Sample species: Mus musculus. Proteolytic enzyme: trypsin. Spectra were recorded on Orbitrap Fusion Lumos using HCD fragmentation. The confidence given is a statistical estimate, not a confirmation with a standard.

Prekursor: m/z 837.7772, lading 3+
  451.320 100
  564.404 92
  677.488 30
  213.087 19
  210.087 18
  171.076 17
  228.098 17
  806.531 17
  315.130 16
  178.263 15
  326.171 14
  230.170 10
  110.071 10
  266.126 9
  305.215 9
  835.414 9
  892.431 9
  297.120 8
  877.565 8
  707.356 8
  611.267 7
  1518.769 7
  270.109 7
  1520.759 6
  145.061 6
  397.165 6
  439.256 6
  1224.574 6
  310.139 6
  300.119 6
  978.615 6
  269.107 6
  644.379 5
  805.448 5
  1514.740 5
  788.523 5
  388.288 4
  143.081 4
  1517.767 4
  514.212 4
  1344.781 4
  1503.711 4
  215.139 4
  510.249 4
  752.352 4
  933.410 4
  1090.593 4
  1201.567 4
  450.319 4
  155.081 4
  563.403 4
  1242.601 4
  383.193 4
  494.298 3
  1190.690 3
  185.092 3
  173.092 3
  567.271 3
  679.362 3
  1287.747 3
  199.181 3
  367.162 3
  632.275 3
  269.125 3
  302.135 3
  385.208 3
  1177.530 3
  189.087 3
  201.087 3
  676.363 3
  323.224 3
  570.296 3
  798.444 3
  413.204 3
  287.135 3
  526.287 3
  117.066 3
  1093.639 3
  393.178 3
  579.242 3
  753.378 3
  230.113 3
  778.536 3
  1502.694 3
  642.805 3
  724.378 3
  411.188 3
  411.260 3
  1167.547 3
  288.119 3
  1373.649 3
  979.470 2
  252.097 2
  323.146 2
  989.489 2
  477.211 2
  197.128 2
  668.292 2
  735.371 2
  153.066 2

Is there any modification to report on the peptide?
Yes, report a TMTpro tag on K21.

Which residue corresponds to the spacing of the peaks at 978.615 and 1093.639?
The observed gap, 115.024, agrees with the residue mass of aspartate (D), 115.027.

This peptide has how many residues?
Number of residues: 21.

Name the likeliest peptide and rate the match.
GSTSPDLLMHQGPPDTAEIIK(tmtpro) (secure)

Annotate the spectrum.
110.07: imm. H; 117.07: a2; 145.06: b2; 155.08: int GP; 171.08: int ST-H2O; 173.09: int TA; 185.09: int SP; 189.09: int ST; 201.09: int AE; 213.09: int PD; 228.10: b3-H2O; 266.13: int HQ; 269.11: int MH; 270.11: int DTA-H2O; 288.12: int DTA; 300.12: int SPD; 302.14: int TAE; 305.22: whole tag; 310.14: int PPD; 315.13: b4-H2O; 323.15: int HQG; 326.17: int PDL; 367.16: int GPPD; 397.17: int MHQ; 411.19: int PPDT; 413.20: int SPDL; 439.26: int PDLL; 451.32: y1; 510.25: int LMHQ; 514.21: int PDTAE; 564.40: y2; 570.30: int PDLLM; 611.27: int PPDTAE; 644.38: y9++; 677.49: y3; 707.36: int PDLLMH; 753.38: b8-H2O; 788.52: y4-H2O; 805.45: y12++; 806.53: y4; 877.57: y5; 978.62: y6; 1093.64: y7; 1167.55: b11; 1190.69: y8; 1224.57: b12; 1287.75: y9; 1344.78: y10

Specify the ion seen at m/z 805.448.
That peak, m/z 805.448, is y12++: the last 12 residues (HQGPPDTAEIIK), charge 2+.

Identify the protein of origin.
Alpha-ketoglutarate dehydrogenase component 4 (Kgd4, Q9CQX8), residues 57 to 77 (shared; other genes: 1).